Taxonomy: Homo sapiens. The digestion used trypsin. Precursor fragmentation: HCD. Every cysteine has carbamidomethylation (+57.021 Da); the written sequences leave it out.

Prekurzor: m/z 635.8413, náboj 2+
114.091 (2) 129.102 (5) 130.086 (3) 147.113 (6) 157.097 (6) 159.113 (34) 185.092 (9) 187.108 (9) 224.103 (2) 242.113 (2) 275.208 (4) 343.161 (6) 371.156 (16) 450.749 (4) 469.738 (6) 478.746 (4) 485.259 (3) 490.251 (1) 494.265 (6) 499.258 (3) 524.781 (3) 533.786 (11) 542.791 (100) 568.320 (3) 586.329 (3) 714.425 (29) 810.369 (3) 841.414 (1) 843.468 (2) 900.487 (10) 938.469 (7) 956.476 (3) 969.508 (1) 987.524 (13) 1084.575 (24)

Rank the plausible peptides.
SVPSGEPGREKK - confident

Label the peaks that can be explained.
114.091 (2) [unknown] 129.102 (5) [y1-18] 130.086 (3) [y1-17] 147.113 (6) [y1] 157.097 (6) [internal-PS-28] 159.113 (34) [a2] 185.092 (9) [internal-PS] 187.108 (9) [b2] 224.103 (2) [internal-PSG-18] 242.113 (2) [internal-PSG] 275.208 (4) [y2] 343.161 (6) [unknown] 371.156 (16) [internal-PSGE] 450.749 (4) [y8^2] 469.738 (6) [unknown] 478.746 (4) [unknown] 485.259 (3) [y9-18^2] 490.251 (1) [unknown] 494.265 (6) [y9^2] 499.258 (3) [unknown] 524.781 (3) [unknown] 533.786 (11) [y10-18^2] 542.791 (100) [y10^2] 568.320 (3) [internal-PGREK] 586.329 (3) [unknown] 714.425 (29) [y6] 810.369 (3) [unknown] 841.414 (1) [unknown] 843.468 (2) [y7] 900.487 (10) [y8] 938.469 (7) [unknown] 956.476 (3) [unknown] 969.508 (1) [y9-18] 987.524 (13) [y9] 1084.575 (24) [y10]

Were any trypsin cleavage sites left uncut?
2, after R9 and K11.